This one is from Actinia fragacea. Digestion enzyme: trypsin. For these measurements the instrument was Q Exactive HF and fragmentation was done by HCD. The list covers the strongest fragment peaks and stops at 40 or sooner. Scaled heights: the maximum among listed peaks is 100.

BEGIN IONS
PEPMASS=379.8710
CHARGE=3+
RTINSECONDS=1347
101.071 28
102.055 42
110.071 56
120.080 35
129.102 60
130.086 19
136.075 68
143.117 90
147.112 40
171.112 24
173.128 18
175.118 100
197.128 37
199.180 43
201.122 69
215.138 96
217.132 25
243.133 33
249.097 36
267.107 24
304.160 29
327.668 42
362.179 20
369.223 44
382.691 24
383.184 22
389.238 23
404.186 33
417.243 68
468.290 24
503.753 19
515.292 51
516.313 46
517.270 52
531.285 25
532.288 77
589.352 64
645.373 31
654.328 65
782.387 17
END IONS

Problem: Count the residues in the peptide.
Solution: Number of residues: 9.

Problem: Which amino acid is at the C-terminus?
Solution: Arginine [R].

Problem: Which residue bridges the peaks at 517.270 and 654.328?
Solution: Gap 137.058: histidine (H), residue mass 137.059.

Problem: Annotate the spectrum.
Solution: 175.118 [y1], 404.186 [y3], 517.270 [y4], 654.328 [y5], 327.668 [y5++], 782.387 [y6], 243.133 [b2], 382.691 [y6-H2O++], 383.184 [y6-NH3++], 503.753 [y8-H2O++], 215.138 [a2], 101.071 [Q immonium], 102.055 [E immonium], 110.071 [H immonium]

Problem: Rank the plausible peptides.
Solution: LELQHLNDR
Probability correct: 99%
Competing matches: none found

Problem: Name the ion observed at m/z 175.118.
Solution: m/z 175.118 is y1: the last residue (R), charge 1+.

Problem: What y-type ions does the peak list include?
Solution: y1, y3, y4, y5 and y6.